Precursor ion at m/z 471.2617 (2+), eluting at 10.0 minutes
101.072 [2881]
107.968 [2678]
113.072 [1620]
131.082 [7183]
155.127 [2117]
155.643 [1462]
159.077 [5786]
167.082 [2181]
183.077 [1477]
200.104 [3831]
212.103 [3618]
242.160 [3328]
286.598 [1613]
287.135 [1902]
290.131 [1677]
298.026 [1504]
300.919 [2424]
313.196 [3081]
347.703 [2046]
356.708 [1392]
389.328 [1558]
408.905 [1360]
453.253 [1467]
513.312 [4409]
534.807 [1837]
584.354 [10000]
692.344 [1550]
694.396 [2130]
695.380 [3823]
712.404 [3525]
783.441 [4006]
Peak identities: [(155.127, "y(1)"), (242.160, "y(2)"), (313.196, "y(3)"), (513.312, "y(5)"), (584.354, "y(6)"), (712.404, "y(7)"), (356.708, "y(7)²⁺"), (783.441, "y(8)"), (159.077, "b(2)"), (694.396, "y(7)-H2O"), (695.380, "y(7)-NH3"), (347.703, "y(7)-H2O²⁺"), (212.103, "b(3)-H2O"), (131.082, "a(2)"), (200.104, "AQ internal"), (287.135, "SAQ internal"), (101.072, "immonium Q")]
Candidate sequences:
* ASAQASLASK(+8.01) (99%)
Mods: a heavy SILAC label on K10 | Molecular formula: C32[13C]6H68N10[15N]2O15 | Calculated mass: 940.5069 Da | Precursor error: +2.1 ppm | Explained intensity: 73% | Cleavages seen: 7 of 9 | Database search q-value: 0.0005 | From protein: Pericentriolar material 1 protein (PCM1, Q15154) | Residues: 1282-1291 | Observed mass: 940.509 Da

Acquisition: Organism: Homo sapiens. Experimental condition: strain: MKN-74; material: cells; health: stomach cancer; fraction: fraction 7. Proteins were digested with trypsin. Setup: Q Exactive, HCD.